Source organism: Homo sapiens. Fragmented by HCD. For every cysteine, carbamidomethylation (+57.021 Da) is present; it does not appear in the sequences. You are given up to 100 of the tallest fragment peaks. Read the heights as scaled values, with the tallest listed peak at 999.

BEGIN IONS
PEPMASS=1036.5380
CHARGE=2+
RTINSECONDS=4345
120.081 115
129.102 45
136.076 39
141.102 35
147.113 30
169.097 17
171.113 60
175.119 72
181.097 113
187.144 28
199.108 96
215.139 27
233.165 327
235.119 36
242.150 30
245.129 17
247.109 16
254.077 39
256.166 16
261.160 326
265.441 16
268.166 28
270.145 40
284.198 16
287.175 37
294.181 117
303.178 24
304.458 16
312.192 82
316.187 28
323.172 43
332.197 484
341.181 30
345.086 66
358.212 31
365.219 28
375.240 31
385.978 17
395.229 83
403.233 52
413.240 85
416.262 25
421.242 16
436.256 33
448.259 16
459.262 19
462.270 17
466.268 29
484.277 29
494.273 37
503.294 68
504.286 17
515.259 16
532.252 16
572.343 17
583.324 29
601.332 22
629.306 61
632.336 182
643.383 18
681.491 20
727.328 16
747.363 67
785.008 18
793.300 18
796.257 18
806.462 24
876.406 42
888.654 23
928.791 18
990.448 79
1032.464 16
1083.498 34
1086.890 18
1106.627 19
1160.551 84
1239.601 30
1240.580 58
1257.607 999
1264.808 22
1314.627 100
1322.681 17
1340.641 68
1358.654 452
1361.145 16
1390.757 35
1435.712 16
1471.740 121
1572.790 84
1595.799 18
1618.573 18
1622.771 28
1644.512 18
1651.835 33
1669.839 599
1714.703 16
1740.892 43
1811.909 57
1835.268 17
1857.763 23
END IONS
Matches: {"FIAAPTITPGLNEDESLQR": "99%"}
Modifications: none
Chemical formula: C91H146N24O31
Monoisotopic mass: 2071.0586 Da
Precursor error: +1.4 ppm
Matched intensity: 79%
Cleavages seen: 16 of 18
Organism: Homo sapiens
Stretches of unproven order: F1-I2, G10-L11
Peak assignments: 175.119 = y1, 303.178 = y2, 416.262 = y3, 503.294 = y4, 632.336 = y5, 747.363 = y6, 876.406 = y7, 990.448 = y8, 1160.551 = y10, 1257.607 = y11, 629.306 = y11^2, 1358.654 = y12, 1471.740 = y13, 1572.790 = y14, 1669.839 = y15, 1811.909 = y17, 261.160 = b2, 332.197 = b3, 403.233 = b4, 601.332 = b6, 1239.601 = y11-H2O, 1240.580 = y11-NH3, 1340.641 = y12-H2O, 1651.835 = y15-H2O, 583.324 = b6-H2O, 233.165 = a2, 375.240 = a4, 141.102 = AP-CO internal, 169.097 = AP internal, 171.113 = GL internal, 181.097 = PT-H2O internal, 187.144 = TI-CO internal, 199.108 = PT internal, 215.139 = TI internal, 242.150 = LQ internal, 256.166 = IAA internal, 268.166 = PGL internal, 270.145 = APT internal, 294.181 = PTI-H2O internal, 312.192 = PTI internal, 316.187 = TIT internal, 341.181 = AAPT internal, 413.240 = PTIT internal, 120.081 = imm. F